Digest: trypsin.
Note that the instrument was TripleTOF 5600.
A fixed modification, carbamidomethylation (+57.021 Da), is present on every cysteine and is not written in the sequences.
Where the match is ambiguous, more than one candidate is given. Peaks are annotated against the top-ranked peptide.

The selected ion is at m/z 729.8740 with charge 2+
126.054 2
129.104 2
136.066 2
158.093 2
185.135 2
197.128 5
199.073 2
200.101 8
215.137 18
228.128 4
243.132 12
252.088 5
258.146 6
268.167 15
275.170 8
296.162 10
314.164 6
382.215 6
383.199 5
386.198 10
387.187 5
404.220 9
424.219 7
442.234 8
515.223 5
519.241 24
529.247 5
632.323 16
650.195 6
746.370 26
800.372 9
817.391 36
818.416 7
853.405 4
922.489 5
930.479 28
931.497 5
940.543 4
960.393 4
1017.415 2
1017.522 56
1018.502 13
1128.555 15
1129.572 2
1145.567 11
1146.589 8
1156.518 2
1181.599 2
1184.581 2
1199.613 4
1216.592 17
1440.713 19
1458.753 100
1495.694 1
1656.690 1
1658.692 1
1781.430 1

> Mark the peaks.
275.170 y2, 404.220 y3, 519.241 y4, 632.323 y5, 746.370 y6, 817.391 y7, 930.479 y8, 1017.522 y9, 1145.567 y10, 243.132 b2, 442.234 b4, 1184.581 b11, 129.104 y1-H2O, 258.146 y2-NH3, 386.198 y3-H2O, 387.187 y3-NH3, 800.372 y7-NH3, 1128.555 y10-NH3, 1199.613 y11-NH3, 296.162 b3-H2O, 424.219 b4-H2O, 922.489 b9-H2O, 215.137 a2, 200.101 internal AQ

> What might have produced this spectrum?
ELAQSLANLDEQK
Assignment confidence: 99%

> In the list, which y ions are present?
y2, y3, y4, y5, y6, y7, y8, y9 and y10.

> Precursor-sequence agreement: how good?
Expected m/z 729.8754; deviation -1.9 ppm.

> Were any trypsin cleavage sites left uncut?
No missed sites.

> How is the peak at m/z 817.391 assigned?
The ion y7 accounts for m/z 817.391: the last 7 residues (ANLDEQK), charge 1+.